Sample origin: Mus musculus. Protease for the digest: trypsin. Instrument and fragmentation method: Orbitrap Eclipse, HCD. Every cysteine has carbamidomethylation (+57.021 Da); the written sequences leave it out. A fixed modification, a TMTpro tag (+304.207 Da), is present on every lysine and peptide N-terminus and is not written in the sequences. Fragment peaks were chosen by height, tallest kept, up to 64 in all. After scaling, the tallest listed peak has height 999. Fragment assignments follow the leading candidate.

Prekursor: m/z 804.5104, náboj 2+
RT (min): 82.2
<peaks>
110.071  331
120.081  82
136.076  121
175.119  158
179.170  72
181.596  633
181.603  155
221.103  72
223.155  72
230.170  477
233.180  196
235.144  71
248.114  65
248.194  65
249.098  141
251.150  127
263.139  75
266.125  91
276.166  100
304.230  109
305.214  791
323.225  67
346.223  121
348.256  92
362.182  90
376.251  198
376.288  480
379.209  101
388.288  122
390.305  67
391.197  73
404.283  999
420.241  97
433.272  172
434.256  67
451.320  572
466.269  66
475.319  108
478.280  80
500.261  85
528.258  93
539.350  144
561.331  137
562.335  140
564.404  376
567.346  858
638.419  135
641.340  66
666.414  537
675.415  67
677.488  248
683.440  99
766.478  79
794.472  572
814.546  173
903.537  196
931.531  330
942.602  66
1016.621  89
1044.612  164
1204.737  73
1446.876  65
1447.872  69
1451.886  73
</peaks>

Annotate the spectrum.
110.071	imm(H)
136.076	imm(Y)
223.155	HL-CO internal
235.144	YV-CO internal
251.150	HL internal
263.139	YV internal
266.125	QH internal
305.214	whole tag
376.288	a1+
379.209	QHL internal
391.197	YVQ internal
404.283	b1+
451.320	y1+
466.269	b5++
478.280	VQHL internal
528.258	YVQH internal
539.350	a2+
564.404	y2+
567.346	b2+
638.419	a3+
666.414	b3+
677.488	y3+
766.478	a4+
794.472	b4+
814.546	y4+
903.537	a5+
931.531	b5+
942.602	y5+
1016.621	a6+
1044.612	b6+
1204.737	y7+

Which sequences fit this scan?
#1 VYVQHLLK (prob. 0.99)

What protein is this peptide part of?
NADPH--cytochrome P450 reductase (Por, P37040), residues 603 to 610.

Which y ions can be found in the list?
y1, y2, y3, y4, y5 and y7.

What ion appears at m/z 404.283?
m/z: 404.283 | Ion: b1+ | Description: the first residue (V), charge 1+